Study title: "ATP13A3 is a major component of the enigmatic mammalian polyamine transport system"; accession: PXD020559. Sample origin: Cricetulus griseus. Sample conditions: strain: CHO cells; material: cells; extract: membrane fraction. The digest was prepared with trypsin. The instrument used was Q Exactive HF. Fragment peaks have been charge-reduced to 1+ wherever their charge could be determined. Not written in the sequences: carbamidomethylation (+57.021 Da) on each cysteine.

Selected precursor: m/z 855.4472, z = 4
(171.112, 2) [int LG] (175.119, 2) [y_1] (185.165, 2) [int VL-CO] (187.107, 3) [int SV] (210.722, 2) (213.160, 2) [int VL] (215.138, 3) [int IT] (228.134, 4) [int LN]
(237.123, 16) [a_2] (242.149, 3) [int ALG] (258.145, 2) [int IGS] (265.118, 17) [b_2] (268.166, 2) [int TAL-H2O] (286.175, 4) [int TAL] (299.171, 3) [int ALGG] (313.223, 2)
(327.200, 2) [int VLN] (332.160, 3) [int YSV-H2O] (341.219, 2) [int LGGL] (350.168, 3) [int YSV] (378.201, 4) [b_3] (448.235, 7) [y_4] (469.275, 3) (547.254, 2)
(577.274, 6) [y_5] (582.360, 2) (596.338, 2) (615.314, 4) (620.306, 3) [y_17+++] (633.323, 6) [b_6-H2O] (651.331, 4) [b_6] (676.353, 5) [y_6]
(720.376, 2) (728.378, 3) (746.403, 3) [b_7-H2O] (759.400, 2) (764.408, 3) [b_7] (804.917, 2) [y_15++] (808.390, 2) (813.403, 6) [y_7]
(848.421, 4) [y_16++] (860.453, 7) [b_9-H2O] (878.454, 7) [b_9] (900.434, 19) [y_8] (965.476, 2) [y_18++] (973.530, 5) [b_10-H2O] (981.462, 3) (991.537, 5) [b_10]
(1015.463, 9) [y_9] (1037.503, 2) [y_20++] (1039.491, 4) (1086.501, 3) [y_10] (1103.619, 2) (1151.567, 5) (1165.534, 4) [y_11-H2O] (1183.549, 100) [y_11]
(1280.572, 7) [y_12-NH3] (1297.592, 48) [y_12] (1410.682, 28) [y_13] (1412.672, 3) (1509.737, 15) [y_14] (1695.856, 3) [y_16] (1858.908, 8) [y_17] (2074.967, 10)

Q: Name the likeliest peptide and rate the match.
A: TYITTALGGLIGAIGSAYSVVLNPADSHVEAMAR - very high

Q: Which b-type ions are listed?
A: b2, b3, b6, b7, b9 and b10.

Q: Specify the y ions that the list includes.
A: y1, y4, y5, y6, y7, y8, y9, y10, y11, y12, y13, y14, y15, y16, y17, y18 and y20.

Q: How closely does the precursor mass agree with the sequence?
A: From the calculated m/z, 855.4473, an error of -0.2 ppm follows.

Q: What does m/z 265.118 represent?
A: Identity of m/z 265.118: b_2 - the first 2 residues (TY), charge 1+.